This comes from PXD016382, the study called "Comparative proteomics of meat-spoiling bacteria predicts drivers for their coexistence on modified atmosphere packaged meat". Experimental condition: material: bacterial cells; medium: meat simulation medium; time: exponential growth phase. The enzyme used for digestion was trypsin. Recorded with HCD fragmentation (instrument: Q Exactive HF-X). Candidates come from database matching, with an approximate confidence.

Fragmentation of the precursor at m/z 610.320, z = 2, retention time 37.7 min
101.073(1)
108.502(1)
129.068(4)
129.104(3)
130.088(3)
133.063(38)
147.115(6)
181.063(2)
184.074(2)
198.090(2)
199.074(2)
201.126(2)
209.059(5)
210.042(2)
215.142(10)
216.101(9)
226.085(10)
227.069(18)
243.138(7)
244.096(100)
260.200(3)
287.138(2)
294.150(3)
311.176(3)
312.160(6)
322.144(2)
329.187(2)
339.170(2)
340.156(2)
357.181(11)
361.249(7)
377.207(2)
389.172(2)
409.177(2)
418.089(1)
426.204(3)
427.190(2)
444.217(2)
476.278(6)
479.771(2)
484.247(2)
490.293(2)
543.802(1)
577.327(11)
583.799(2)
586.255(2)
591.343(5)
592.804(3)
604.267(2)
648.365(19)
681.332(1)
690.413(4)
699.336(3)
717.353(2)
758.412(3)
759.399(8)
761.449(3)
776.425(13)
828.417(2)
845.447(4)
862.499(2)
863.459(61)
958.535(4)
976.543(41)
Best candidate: DQLSQATDTIK 0.99
Mods: none
Chemical formula: C50H86N14O21
Calculated mass: 1218.6092 Da
Protein: CAP-Gly protein (RAK27_13375, A0AAW9K871)
Protein positions: 192-202
Organism: Carnobacterium maltaromaticum
Measured neutral mass: 1218.625 Da
Fragment assignments: b2 = 244.096, y8 = 863.459, y9 = 976.543, y6 = 648.365, b2-17 = 227.069, y7 = 776.425, b3 = 357.181, y5 = 577.327, b2-18 = 226.085, int TI = 215.142, a2 = 216.101, y7-17 = 759.399, y3 = 361.249, y1 = 147.115, y4 = 476.278, y9-18 = 958.535, y8-18 = 845.447, y2 = 260.200, y1-17 = 130.088, y7-18 = 758.412, y1-18 = 129.104, b4-18 = 426.204, int LS = 201.126, y9-18(2+) = 479.771, a3 = 329.187, int ATDT = 389.172, b4 = 444.217, b3-17 = 340.156, int SQA = 287.138, b3-18 = 339.170, b4-17 = 427.190, y10-18(2+) = 543.802, imm(Q) = 101.073
Probably co-isolated: LENTAVTLTEK, charge 2, m/z 609.84; its peaks: b2 = 243.138, y3 = 377.207, y4 = 490.293, y5 = 591.343, y6 = 690.413, y7 = 761.449, y8 = 862.499